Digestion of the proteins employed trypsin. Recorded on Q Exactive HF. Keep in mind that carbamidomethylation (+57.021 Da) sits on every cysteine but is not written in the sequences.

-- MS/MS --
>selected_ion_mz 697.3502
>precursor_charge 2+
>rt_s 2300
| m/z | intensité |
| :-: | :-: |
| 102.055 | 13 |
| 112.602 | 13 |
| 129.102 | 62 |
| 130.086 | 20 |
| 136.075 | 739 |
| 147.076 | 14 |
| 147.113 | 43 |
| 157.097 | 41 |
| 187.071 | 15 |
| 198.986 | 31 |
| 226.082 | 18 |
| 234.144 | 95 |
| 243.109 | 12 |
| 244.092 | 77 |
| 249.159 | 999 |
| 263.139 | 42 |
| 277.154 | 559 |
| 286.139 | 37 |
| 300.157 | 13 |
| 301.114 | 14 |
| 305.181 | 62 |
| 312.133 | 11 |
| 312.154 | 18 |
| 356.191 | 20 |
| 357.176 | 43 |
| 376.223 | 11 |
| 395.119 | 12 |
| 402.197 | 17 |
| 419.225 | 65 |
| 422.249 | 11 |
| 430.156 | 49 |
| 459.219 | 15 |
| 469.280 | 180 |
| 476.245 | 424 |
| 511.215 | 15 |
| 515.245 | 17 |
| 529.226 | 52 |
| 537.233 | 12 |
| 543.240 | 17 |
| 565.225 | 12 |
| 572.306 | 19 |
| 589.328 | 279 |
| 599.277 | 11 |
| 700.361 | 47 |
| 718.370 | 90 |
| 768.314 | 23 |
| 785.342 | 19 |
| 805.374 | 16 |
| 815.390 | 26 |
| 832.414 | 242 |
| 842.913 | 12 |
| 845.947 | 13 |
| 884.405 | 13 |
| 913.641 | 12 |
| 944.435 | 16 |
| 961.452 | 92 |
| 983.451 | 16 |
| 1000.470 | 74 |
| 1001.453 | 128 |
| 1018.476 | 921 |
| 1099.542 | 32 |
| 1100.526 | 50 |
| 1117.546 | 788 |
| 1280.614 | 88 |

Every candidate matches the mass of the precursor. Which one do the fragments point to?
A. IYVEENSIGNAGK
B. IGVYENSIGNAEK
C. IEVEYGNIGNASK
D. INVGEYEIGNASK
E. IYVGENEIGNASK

E = IYVGENEIGNASK. b and y ion matches: 6 for A, 5 for B, 8 for C, 9 for D and 15 for E.

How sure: almost certain, 99%
Matched peaks:
249.16	a2
1018.48	y10
1117.55	y11
136.08	immonium Y
277.15	b2
476.25	y5
589.33	y6
832.41	y8
1001.45	y10-NH3
234.14	y2
961.45	y9
718.37	y7
1280.61	y12
244.09	internal-EN
1000.47	y10-H2O
419.23	y4
305.18	y3
129.10	y1-H2O
1100.53	y11-NH3
430.16	internal-GENE
700.36	y7-H2O
357.18	internal-NEI
147.11	y1
263.14	internal-YV
157.10	internal-VG
286.14	internal-VGE
1099.54	y11-H2O
815.39	y8-NH3
130.09	y1-NH3
356.19	internal-IGNA
572.31	y6-NH3
226.08	internal-EN-H2O
402.20	y4-NH3
805.37	b7
944.44	y9-NH3
459.22	y5-NH3
187.07	internal-GE
301.11	internal-GEN
300.16	internal-EIG
102.06	immonium E
243.11	internal-GNA
376.22	b3